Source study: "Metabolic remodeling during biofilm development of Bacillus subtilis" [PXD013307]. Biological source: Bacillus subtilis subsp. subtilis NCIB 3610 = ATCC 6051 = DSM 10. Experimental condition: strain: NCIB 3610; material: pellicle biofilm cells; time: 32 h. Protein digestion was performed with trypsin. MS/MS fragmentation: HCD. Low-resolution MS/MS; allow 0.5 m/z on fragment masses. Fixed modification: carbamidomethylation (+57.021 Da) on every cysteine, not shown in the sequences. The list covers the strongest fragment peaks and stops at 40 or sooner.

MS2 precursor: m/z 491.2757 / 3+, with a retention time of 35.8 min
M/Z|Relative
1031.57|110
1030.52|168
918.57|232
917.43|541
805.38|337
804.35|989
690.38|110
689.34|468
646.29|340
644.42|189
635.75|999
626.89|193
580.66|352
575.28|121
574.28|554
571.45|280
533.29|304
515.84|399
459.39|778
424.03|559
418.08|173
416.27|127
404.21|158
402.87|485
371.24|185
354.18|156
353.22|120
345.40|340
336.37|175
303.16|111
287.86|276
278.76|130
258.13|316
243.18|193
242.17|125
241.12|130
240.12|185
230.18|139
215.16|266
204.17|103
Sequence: ALQEIIDDGTLKR
Confidence: 99%
Modifications: none
Theoretical neutral mass: 1470.8042 Da
Precursor mass error: +0.7 ppm
Intensity explained: 60%
Backbone bonds with an ion: 9 of 12
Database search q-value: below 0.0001
Organism: Bacillus subtilis
Measured neutral mass: 1470.805 Da
Order taken from the database: A1-L2, G9-T10, K12-R13
Annotated peaks:
y5 2+	287.86
y2	303.16
y6-H2O 2+	336.37
y6 2+	345.40
y7 2+	402.87
y3	416.27
y8 2+	459.39
y9 2+	515.84
y10-H2O 2+	571.45
y5	574.28
y5 isotope	575.28
y10 2+	580.66
y11 2+	644.42
y6	689.34
y6 isotope	690.38
y7	804.35
y7 isotope	805.38
y8	917.43
y8 isotope	918.57
y9	1030.52
y9 isotope	1031.57